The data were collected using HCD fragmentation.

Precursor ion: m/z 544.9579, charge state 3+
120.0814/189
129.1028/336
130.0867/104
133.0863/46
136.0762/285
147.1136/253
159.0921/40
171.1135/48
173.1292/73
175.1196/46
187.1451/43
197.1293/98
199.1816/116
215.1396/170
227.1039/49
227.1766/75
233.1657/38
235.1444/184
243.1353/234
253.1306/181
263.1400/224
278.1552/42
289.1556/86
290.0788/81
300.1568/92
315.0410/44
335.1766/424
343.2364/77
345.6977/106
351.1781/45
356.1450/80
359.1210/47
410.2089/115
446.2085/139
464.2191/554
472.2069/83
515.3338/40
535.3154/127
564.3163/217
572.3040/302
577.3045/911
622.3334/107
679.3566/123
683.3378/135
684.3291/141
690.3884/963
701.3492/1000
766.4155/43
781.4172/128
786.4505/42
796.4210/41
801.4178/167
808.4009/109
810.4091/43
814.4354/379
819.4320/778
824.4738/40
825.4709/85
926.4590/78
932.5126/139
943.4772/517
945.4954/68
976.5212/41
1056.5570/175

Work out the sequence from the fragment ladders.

The precursor's neutral mass is 1631.852 Da, given m/z 544.9579 and charge 3+.

y ladder (C-terminus first), start = water + proton (19.018):
y1 147.1136: +128.0958 = K
y2 278.1552: +131.0416 = M
y3 335.1766: +57.0214 = G
y4 464.2191: +129.0425 = E
y5 577.3045: +113.0854 = L/I
y6 690.3884: +113.0839 = L/I
y7 819.4320: +129.0436 = E
y8 932.5126: +113.0806 = L/I
MH+ minus the last y ion: 700.35 = residues not identified by this step

b-ion ladder, read starting at the N-terminus, from a single proton (1.007):
b 343.2364: +342.2291 = residues not identified by this step
b 572.3040: +229.0676 = possibly D + N (order not shown)
b 701.3492: +129.0452 = E
b 814.4354: +113.0862 = L/I
b 943.4772: +129.0418 = E
b 1056.5570: +113.0798 = L/I

Sequence with mass gaps: [gap 342.2291][gap 229.0676]ELELLEGMK. Each L may be isoleucine.

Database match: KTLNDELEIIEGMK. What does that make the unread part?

342.2291: KTL, 342.227 by calculation
229.0676: ND, 229.070 by calculation
Total: 1631.844 Da calculated, 1631.852 Da from the precursor.

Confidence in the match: 0.99
Fragment matches: {"y1-18": 129.1028, "y1-17": 130.0867, "y1": 147.1136, "int TL-28": 187.1451, "int TL-18": 197.1293, "int II-28": 199.1816, "int TL": 215.1396, "int II": 227.1766, "int EL": 243.1353, "y2": 278.1552, "y5^2+": 289.1556, "int IEG": 300.1568, "y3": 335.1766, "b3": 343.2364, "y6^2+": 345.6977, "b6^2+": 351.1781, "int NDE": 359.1210, "y4-18": 446.2085, "y4": 464.2191, "int LNDE": 472.2069, "b5": 572.3040, "y5": 577.3045, "b6-18": 683.3378, "b6-17": 684.3291, "y6": 690.3884, "b6": 701.3492, "b7-18": 796.4210, "y7-18": 801.4178, "b7": 814.4354, "y7": 819.4320, "b8-17": 926.4590, "y8": 932.5126, "b8": 943.4772, "b9": 1056.5570}